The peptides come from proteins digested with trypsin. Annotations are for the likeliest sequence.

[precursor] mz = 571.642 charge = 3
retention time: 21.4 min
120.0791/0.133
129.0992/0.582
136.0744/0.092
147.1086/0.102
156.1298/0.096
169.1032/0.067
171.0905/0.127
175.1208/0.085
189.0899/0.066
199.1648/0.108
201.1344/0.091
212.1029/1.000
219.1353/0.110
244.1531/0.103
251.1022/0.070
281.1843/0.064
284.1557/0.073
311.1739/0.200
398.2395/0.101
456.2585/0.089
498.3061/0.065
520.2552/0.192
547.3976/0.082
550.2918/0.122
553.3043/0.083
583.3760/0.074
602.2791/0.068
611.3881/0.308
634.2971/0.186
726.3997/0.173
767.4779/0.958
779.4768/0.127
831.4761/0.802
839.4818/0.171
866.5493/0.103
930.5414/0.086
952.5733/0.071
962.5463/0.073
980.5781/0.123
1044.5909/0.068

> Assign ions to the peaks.
175.1208 is y1, 212.1029 is y3^2+, 311.1739 is internal VNP, 456.2585 is y4-CH4SO, 498.3061 is b4, 520.2552 is y4, 611.3881 is b5, 634.2971 is y5, 779.4768 is b7, 962.5463 is b9-H2O

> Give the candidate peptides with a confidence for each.
IRDLLPANSVNPM[Oxidation]TR (prob. 99%)